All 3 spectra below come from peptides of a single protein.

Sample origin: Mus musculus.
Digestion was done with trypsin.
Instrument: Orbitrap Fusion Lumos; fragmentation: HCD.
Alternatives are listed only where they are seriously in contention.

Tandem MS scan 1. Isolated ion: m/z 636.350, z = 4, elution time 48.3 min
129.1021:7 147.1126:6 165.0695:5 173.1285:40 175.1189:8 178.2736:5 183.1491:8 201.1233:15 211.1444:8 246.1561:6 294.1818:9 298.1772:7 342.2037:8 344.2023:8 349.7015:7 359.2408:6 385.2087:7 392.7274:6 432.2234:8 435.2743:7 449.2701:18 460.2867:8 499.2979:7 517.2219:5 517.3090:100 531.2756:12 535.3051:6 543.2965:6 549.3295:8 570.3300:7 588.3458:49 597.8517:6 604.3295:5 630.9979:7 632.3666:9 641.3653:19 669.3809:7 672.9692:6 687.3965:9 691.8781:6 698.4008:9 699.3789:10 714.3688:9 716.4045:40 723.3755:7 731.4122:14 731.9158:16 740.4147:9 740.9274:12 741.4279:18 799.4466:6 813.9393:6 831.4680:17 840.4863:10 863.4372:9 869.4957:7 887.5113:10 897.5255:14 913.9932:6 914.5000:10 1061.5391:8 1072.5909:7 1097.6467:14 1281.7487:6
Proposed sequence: SLPPHQKVPLPSLSPTM(ox)QAGTIAR, 0.99
Explained peaks:
129.1021 7 unknown
147.1126 6 unknown
165.0695 5 unknown
173.1285 40 a2
175.1189 8 y1
178.2736 5 unknown
183.1491 8 internal LP-CO
201.1233 15 b2
211.1444 8 internal LP
246.1561 6 y2
294.1818 9 unknown
298.1772 7 b3
342.2037 8 unknown
344.2023 8 unknown
349.7015 7 y7-H2O^2+
359.2408 6 y3
385.2087 7 internal PSLS
392.7274 6 unknown
432.2234 8 y8^2+
435.2743 7 unknown
449.2701 18 unknown
460.2867 8 y4
499.2979 7 y5-H2O
517.2219 5 unknown
517.3090 100 y5
531.2756 12 y10^2+
535.3051 6 unknown
543.2965 6 unknown
549.3295 8 b10^2+
570.3300 7 y6-H2O
588.3458 49 y6
597.8517 6 b11^2+
604.3295 5 unknown
630.9979 7 unknown
632.3666 9 b12-H2O^2+
641.3653 19 b12^2+
669.3809 7 unknown
672.9692 6 unknown
687.3965 9 internal PPHQKV
691.8781 6 unknown
698.4008 9 y7-H2O
699.3789 10 y7-NH3
714.3688 9 y14-H2O^2+
716.4045 40 y7
723.3755 7 y14^2+
731.4122 14 unknown
731.9158 16 unknown
740.4147 9 unknown
740.9274 12 unknown
741.4279 18 b14^2+
799.4466 6 y8-CH4SO
813.9393 6 unknown
831.4680 17 b16-H2O^2+
840.4863 10 b16^2+
863.4372 9 y8
869.4957 7 b8-H2O
887.5113 10 b8
897.5255 14 unknown
913.9932 6 b17^2+
914.5000 10 b17^2+ M+1
1061.5391 8 y10
1072.5909 7 unknown
1097.6467 14 b10
1281.7487 6 unknown

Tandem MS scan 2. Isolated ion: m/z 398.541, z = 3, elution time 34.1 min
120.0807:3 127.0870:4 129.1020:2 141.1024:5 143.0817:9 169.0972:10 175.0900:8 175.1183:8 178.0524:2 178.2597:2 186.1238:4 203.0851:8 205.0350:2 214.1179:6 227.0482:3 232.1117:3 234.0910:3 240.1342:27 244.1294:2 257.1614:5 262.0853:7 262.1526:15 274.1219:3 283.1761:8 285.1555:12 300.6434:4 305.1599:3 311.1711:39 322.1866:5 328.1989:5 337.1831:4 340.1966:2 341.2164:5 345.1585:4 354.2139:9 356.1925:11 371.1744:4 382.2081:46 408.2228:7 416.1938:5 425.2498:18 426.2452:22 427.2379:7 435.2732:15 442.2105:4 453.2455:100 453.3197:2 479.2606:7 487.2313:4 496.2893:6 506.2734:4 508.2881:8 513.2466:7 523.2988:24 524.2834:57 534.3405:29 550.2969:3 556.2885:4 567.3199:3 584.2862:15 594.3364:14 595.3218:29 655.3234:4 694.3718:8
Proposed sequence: PAAAAAM(ox)APPGPR, 0.99
Explained peaks:
120.0807 3 unknown
127.0870 4 unknown
129.1020 2 unknown
141.1024 5 a2
143.0817 9 internal AA
169.0972 10 b2
175.0900 8 unknown
175.1183 8 y1
178.0524 2 unknown
178.2597 2 unknown
186.1238 4 unknown
203.0851 8 unknown
205.0350 2 unknown
214.1179 6 internal AAA
227.0482 3 unknown
232.1117 3 unknown
234.0910 3 unknown
240.1342 27 b3
244.1294 2 unknown
257.1614 5 unknown
262.0853 7 unknown
262.1526 15 y5^2+
274.1219 3 unknown
283.1761 8 a4
285.1555 12 internal AAAA
300.6434 4 unknown
305.1599 3 unknown
311.1711 39 b4
322.1866 5 unknown
328.1989 5 unknown
337.1831 4 unknown
340.1966 2 unknown
341.2164 5 unknown
345.1585 4 unknown
354.2139 9 a5
356.1925 11 unknown
371.1744 4 unknown
382.2081 46 b5
408.2228 7 unknown
416.1938 5 unknown
425.2498 18 a6
426.2452 22 y4
427.2379 7 unknown
435.2732 15 unknown
442.2105 4 unknown
453.2455 100 b6
453.3197 2 unknown
479.2606 7 unknown
487.2313 4 unknown
496.2893 6 unknown
506.2734 4 y5-NH3
508.2881 8 unknown
513.2466 7 unknown
523.2988 24 y5
524.2834 57 unknown
534.3405 29 unknown
550.2969 3 unknown
556.2885 4 unknown
567.3199 3 unknown
584.2862 15 unknown
594.3364 14 y6
595.3218 29 unknown
655.3234 4 unknown
694.3718 8 unknown

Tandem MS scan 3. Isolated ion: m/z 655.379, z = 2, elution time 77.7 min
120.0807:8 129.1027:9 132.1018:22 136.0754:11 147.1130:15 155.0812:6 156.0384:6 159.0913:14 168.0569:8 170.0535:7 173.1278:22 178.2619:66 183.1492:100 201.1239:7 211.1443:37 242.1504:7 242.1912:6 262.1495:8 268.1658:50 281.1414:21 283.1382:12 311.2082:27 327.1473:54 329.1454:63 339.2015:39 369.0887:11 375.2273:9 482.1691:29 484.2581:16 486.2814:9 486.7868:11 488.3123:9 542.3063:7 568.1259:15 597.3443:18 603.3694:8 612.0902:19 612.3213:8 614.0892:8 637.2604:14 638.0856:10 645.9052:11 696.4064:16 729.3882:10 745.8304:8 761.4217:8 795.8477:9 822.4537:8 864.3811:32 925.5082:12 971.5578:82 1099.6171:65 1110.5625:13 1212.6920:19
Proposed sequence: PLGAPLC(cam)IIVEK, 0.99
Explained peaks:
120.0807 8 unknown
129.1027 9 y1-H2O
132.1018 22 unknown
136.0754 11 unknown
147.1130 15 y1
155.0812 6 unknown
156.0384 6 unknown
159.0913 14 unknown
168.0569 8 unknown
170.0535 7 unknown
173.1278 22 unknown
178.2619 66 unknown
183.1492 100 a2
201.1239 7 unknown
211.1443 37 b2
242.1504 7 internal LGA
242.1912 6 unknown
262.1495 8 unknown
268.1658 50 b3
281.1414 21 unknown
283.1382 12 unknown
311.2082 27 a4
327.1473 54 unknown
329.1454 63 unknown
339.2015 39 b4
369.0887 11 unknown
375.2273 9 y3
482.1691 29 unknown
484.2581 16 internal PLC(cam)I
486.2814 9 y8^2+
486.7868 11 unknown
488.3123 9 y4
542.3063 7 unknown
568.1259 15 unknown
597.3443 18 internal PLC(cam)II
603.3694 8 unknown
612.0902 19 unknown
612.3213 8 unknown
614.0892 8 unknown
637.2604 14 unknown
638.0856 10 unknown
645.9052 11 unknown
696.4064 16 internal PLC(cam)IIV
729.3882 10 unknown
745.8304 8 unknown
761.4217 8 y6
795.8477 9 unknown
822.4537 8 b8
864.3811 32 unknown
925.5082 12 unknown
971.5578 82 y8
1099.6171 65 y10
1110.5625 13 unknown
1212.6920 19 y11

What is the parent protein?
Dihydrolipoyllysine-residue acetyltransferase component of pyruvate dehydrogenase complex, mitochondrial (Dlat, Q8BMF4).

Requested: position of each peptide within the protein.
SLPPHQKVPLPSLSPTMQAGTIAR (86-109), PLGAPLCIIVEK (284-295), PAAAAAMAPPGPR (394-406).

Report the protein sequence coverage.
49 out of 642 residues (8%).